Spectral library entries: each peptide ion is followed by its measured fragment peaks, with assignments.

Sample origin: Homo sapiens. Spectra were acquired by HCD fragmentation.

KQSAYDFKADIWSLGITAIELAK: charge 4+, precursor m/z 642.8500
(120.081 9) "b2-H2O++",
(129.103 28) "y1-H2O",
(130.065 31),
(130.087 4) "y1-NH3",
(143.118 14) "int(LG-CO)",
(145.098 6) "int(TA-CO)",
(147.113 10) "y1",
(159.092 38) "imm. W",
(171.113 4) "int(LG)",
(173.093 6) "int(TA)",
(201.124 12) "y2-NH3",
(215.140 4) "int(IT)",
(218.151 6) "y2",
(240.135 5) "b2-NH3",
(253.142 36),
(315.040 4),
(331.235 14) "y3",
(373.228 6) "y7++",
(385.219 4),
(413.268 32),
(415.225 10),
(442.267 4) "y4-H2O",
(449.279 5) "y9-H2O++",
(460.279 18) "y4",
(527.286 5),
(527.790 6),
(528.299 4),
(535.273 3),
(546.950 18),
(551.331 10),
(573.362 39) "y5",
(577.779 12) "b10++",
(578.289 13) "b5",
(612.289 4),
(620.328 4),
(634.317 18) "b11++",
(669.320 4),
(693.325 16) "b6",
(697.344 6),
(705.827 3),
(706.348 6),
(713.364 5),
(727.370 9),
(740.363 3),
(745.447 100) "y7",
(753.357 3),
(756.881 3),
(761.868 17) "b13-H2O++",
(763.393 4),
(767.869 3),
(768.430 4),
(770.876 30) "b13++",
(799.382 4),
(827.927 4),
(832.885 4),
(840.383 16) "b7",
(841.923 5),
(846.929 10) "b15-H2O++",
(855.924 31) "b15++",
(858.536 19) "y8",
(915.553 60) "y9",
(973.965 4),
(1527.231 4),
(2552.319 4)
Confidence in the match: almost certain, 99%

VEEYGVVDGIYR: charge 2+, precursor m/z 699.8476
(101.071 12),
(102.055 28) "imm. E",
(104.053 10),
(110.071 49),
(120.081 26),
(129.066 7),
(129.102 31),
(136.075 46) "imm. Y",
(147.112 11),
(175.118 34) "y1",
(196.144 13),
(197.128 17),
(199.071 19),
(201.123 89) "a2",
(211.143 8),
(214.119 7),
(214.154 23),
(217.081 11),
(226.118 10),
(226.154 7),
(229.118 100) "b2",
(229.153 65),
(241.081 8) "int(EE-H2O)",
(242.149 7),
(244.165 23),
(247.107 10),
(251.102 15),
(259.090 17) "int(EE)",
(265.119 13),
(269.123 11),
(282.182 8),
(287.134 8),
(298.138 19),
(321.155 11) "y2-NH3",
(329.181 12),
(338.182 8) "y2",
(340.157 8),
(355.196 12),
(358.165 36),
(358.209 9),
(369.211 12),
(372.222 7),
(382.207 13),
(400.219 31),
(404.144 7),
(426.234 21),
(443.261 26),
(453.246 17),
(471.257 17),
(471.724 22),
(508.287 73) "y4",
(513.313 14),
(544.271 11),
(623.312 27) "y5",
(691.337 10) "p-NH3++",
(722.381 54) "y6",
(821.448 13) "y7",
(853.443 7),
(854.400 14),
(878.469 68) "y8",
(983.437 9),
(1041.533 41) "y9",
(1051.546 23),
(1170.576 33) "y10"
Confidence in the match: almost certain, 99%

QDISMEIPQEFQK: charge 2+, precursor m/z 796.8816
(110.071 7),
(120.081 22) "imm. F",
(129.102 18) "y1-H2O",
(130.086 3) "y1-NH3",
(136.075 11),
(147.113 8) "y1",
(155.081 3),
(159.092 3),
(169.097 3),
(173.128 7) "int(IS-CO)",
(175.119 9),
(181.060 5),
(191.085 6) "int(SM-CO)",
(198.087 8),
(201.123 12) "int(IS)",
(216.097 12) "a2",
(219.079 7) "int(SM)",
(226.082 19) "b2-H2O",
(226.118 19) "int(PQ)",
(227.066 14) "b2-NH3",
(240.133 6),
(242.149 5),
(244.092 46) "b2",
(258.145 10) "y2-NH3",
(261.090 9) "int(ME)",
(275.171 6) "y2",
(294.144 6),
(311.105 9),
(312.155 7),
(318.145 4),
(339.166 3) "b3-H2O",
(340.150 8) "b3-NH3",
(348.122 11) "int(SME)",
(355.160 24) "int(PQE)",
(357.177 15) "b3",
(382.141 9),
(405.175 3) "int(QEF)",
(408.188 3),
(409.169 20),
(422.240 16) "y3",
(426.198 8) "b4-H2O",
(427.181 17) "b4-NH3",
(461.204 3) "int(ISME)",
(474.234 3),
(502.229 14) "int(PQEF)",
(519.258 3),
(540.204 5),
(551.283 12) "y4",
(569.246 3),
(630.289 10) "int(PQEFQ)",
(685.391 7),
(686.282 14) "b6-H2O",
(704.293 6) "b6",
(741.352 5),
(757.426 3),
(758.379 3) "y6-H2O",
(759.369 9) "y6-NH3",
(776.391 100) "y6",
(799.367 9) "b7-H2O",
(889.479 15) "y7",
(1018.521 10) "y8",
(1149.568 9) "y9",
(1236.592 15) "y10",
(1349.671 3) "y11"
Confidence in the match: almost certain, 99%

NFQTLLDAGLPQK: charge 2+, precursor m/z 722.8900
(120.081 18) "imm. F",
(129.102 4) "y1-H2O",
(130.065 5),
(130.086 3) "y1-NH3",
(136.076 7),
(147.113 7) "y1",
(173.129 5),
(175.087 3),
(175.119 4),
(201.124 4),
(212.102 5) "int(QT-H2O)",
(213.086 4),
(215.139 3) "int(TL)",
(217.097 8),
(226.118 18) "int(PQ)",
(230.114 7) "int(QT)",
(233.164 3),
(234.123 45) "a2",
(245.092 3) "b2-NH3",
(262.118 14) "b2",
(275.171 3) "y2",
(276.134 6) "int(FQ)",
(292.129 9),
(325.187 3),
(337.187 4),
(354.214 7) "y3-H2O",
(356.124 3),
(357.175 4) "int(LDAG)",
(372.224 100) "y3",
(373.150 6) "b3-NH3",
(377.183 3) "int(FQT)",
(387.165 3),
(390.177 21) "b3",
(456.186 3),
(473.213 12) "b4-H2O",
(474.197 4) "b4-NH3",
(485.309 8) "y4",
(491.222 8) "b4",
(542.332 12) "y5",
(543.329 3),
(553.298 4),
(554.291 3),
(569.273 4),
(571.312 4),
(574.827 4),
(583.335 9) "y11-H2O++",
(586.298 7) "b5-H2O",
(587.290 4),
(604.309 4) "b5",
(613.366 25) "y6",
(661.854 4),
(682.342 5),
(728.393 39) "y7",
(764.360 10),
(794.438 4),
(841.477 45) "y8",
(948.350 4),
(954.561 26) "y9",
(1037.589 3) "y10-H2O",
(1055.609 42) "y10",
(1160.426 5),
(1165.655 4) "y11-H2O",
(1166.644 11) "y11-NH3",
(1183.668 16) "y11"
Confidence in the match: highly likely, 90%

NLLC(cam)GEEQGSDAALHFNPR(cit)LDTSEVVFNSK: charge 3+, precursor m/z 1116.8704
(110.072 10) "imm. H",
(120.081 5) "imm. F",
(133.043 10) "imm. C(cam)",
(147.113 5) "y1",
(183.113 12),
(200.140 99) "a2",
(204.088 13),
(212.140 5),
(228.135 100) "b2",
(234.145 5) "y2",
(274.123 15) "int(LC(cam))",
(313.225 9) "a3",
(323.208 11) "b3-H2O",
(324.192 11) "b3-NH3",
(341.219 76) "b3",
(347.103 14) "int(C(cam)GE)",
(348.188 22) "y3",
(476.146 10) "int(C(cam)GEE)",
(495.257 48) "y4",
(501.249 13) "b4",
(594.325 32) "y5",
(604.205 9),
(628.340 10),
(687.314 5) "b6",
(693.396 9) "y6",
(746.886 14) "y13++",
(816.352 9) "b7",
(855.348 75),
(903.971 14),
(913.411 9),
(924.466 9),
(997.789 5),
(1010.520 26) "y9",
(1021.474 5),
(1026.820 6),
(1052.047 10),
(1073.550 10) "y19++",
(1125.539 29) "y10",
(1181.584 32),
(1194.576 21) "y22-NH3++",
(1203.089 14) "y22++",
(1237.099 17),
(1238.635 32) "y11",
(1250.102 8),
(1258.605 15) "y23-NH3++",
(1301.131 9),
(1310.144 18),
(1323.127 13) "y24-NH3++",
(1356.583 15),
(1394.161 9),
(1403.170 29),
(1416.154 12) "y26-NH3++",
(1424.674 15) "y26++",
(1449.766 21),
(1455.698 10),
(1474.186 9),
(1475.723 13),
(1483.192 47),
(1487.662 5),
(1492.764 15) "y13",
(1496.177 13) "y27-NH3++",
(1516.620 10),
(1539.722 15),
(1563.791 10)
Confidence in the match: highly likely, 95%